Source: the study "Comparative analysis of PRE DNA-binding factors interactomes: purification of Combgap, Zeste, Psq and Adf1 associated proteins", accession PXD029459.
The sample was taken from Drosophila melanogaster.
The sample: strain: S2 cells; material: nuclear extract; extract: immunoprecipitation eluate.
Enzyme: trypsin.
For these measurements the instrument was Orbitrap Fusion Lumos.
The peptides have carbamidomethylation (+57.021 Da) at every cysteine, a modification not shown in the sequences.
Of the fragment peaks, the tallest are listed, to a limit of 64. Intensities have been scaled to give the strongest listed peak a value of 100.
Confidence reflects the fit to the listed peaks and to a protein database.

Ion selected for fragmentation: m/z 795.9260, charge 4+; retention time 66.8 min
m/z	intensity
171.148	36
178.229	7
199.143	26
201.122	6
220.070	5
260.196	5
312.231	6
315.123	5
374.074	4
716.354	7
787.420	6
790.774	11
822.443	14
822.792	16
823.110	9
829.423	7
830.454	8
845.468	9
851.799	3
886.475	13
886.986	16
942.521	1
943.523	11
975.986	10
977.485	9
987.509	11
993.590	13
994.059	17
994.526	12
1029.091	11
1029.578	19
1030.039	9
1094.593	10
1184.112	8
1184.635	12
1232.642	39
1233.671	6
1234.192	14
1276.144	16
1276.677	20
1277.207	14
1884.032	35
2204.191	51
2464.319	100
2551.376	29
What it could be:
1. VVLSACSPYFATLLQEQYDKHPIFILK, probability 0.90
Modified residues: only the fixed ones | Chemical formula: C150H230N34O40S | Precursor error: +0.6 ppm | Matched intensity: 42% | Bond coverage: 8 of 26 | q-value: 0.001 | Residues whose order the peaks leave open: S4-C6, P8-Y9, A11-L13, L14-I25, L26-K27
Marked peaks: [(260.196, "y2"), (886.475, "y14^2"), (1029.091, "y17^2"), (2204.191, "y18"), (2464.319, "y20"), (2551.376, "y21"), (199.143, "b2"), (312.231, "b3"), (977.485, "b9"), (171.148, "a2"), (201.122, "internal LS")]